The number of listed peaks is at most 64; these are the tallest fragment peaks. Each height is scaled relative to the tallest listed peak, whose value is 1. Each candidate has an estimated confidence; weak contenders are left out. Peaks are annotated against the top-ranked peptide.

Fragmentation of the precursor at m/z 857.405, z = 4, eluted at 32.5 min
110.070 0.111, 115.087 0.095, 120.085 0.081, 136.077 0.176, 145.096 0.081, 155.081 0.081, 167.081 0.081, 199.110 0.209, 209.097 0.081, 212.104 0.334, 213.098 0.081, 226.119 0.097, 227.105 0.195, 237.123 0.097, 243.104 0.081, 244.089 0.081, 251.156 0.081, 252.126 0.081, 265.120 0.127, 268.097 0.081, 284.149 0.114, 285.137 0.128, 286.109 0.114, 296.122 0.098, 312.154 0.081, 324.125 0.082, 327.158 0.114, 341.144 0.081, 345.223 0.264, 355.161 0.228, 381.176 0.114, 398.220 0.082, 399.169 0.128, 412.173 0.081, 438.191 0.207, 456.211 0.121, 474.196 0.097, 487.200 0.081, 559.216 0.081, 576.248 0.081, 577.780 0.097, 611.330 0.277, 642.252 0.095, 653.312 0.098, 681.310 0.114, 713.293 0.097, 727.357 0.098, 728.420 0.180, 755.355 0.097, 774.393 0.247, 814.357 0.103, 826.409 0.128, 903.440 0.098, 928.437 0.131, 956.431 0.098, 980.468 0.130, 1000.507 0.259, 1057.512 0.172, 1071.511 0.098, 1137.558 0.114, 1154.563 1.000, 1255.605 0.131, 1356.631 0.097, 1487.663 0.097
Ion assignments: {"y3": 345.223, "y5": 611.330, "y6": 774.393, "y7": 903.440, "y9": 1057.512, "y10": 1154.563, "y10++": 577.780, "y11": 1255.605, "y12": 1356.631, "b9": 956.431, "b3-H2O": 226.119, "b14-H2O": 1487.663, "a2": 115.087, "a9": 928.437, "internal NPE": 341.144, "internal PEQ": 355.161, "internal PGPE": 381.176, "internal FHI": 398.220, "internal PEQT": 456.211, "internal EYHE": 559.216, "internal PEYHEG": 713.293, "imm H": 110.070, "imm Y": 136.077}
Proposed peptide: AATADQNFHIATYTPNPEQTTPGPEYHEGIR
Match probability: 90%
Alternatives: none found
Modifications: none
Elemental formula: C150H220N42O51
Monoisotopic mass: 3425.5913 Da
Share of listed intensity explained: 46%
Cleavages seen: 9 of 30
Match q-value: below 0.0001
From protein: Ig-like domain-containing protein (CEACAM1, G1SVN7)
Measured neutral mass: 3425.591 Da

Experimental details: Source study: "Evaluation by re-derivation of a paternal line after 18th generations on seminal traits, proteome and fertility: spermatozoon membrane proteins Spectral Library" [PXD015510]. The sample material stems from Oryctolagus cuniculus cuniculus. Pooled sperm membrane protein extracts resolved by 1D SDS-PAGE, 5 gel slices in-gel trypsin digested; nanoLC C18 30-min gradient on TripleTOF 5600, data-dependent acquisition for SWATH spectral library. Digestion: trypsin. Spectrometer: TripleTOF 5600.